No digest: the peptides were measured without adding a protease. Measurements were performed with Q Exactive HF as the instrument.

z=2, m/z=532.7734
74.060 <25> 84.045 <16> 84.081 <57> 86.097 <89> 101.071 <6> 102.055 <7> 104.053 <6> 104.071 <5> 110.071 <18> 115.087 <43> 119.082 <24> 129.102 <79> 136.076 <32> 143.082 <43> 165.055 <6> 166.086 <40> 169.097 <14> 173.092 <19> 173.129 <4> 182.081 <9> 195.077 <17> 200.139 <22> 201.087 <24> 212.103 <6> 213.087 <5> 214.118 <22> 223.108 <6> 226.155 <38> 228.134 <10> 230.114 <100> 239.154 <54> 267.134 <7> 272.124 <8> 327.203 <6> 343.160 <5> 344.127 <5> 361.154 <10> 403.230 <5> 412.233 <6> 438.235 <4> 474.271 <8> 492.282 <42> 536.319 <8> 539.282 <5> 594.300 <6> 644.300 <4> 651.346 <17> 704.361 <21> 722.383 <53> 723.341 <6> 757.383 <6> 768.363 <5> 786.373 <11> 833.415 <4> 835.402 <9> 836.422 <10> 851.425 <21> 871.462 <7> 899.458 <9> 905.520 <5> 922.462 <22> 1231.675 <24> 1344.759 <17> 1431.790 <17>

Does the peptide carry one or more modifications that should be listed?
Negative.

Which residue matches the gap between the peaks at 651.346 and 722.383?
Observed difference: 71.037. Matching residue: alanine (A). Residue mass: 71.037.

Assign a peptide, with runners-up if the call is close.
AAAEADRTLF
Confidence in the match: 99%
Other possibilities: none close

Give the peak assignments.
166.086 [y1] | 536.319 [y4] | 651.346 [y5] | 722.383 [y6] | 851.425 [y7] | 922.462 [y8] | 143.082 [b2] | 214.118 [b3] | 343.160 [b4] | 786.373 [b8] | 899.458 [b9] | 833.415 [y7-H2O] | 768.363 [b8-H2O] | 115.087 [a2] | 871.462 [a9] | 272.124 [int(AAE)] | 74.060 [immonium T] | 84.045 [immonium E-H2O] | 86.097 [immonium L/I] | 102.055 [immonium E]
Probably mixed in: TQMPDPKTF (2+, m/z 532.76): 230.114 [b2] | 267.134 [y2] | 361.154 [b3] | 492.282 [y4] | 704.361 [y6] | 835.402 [y7]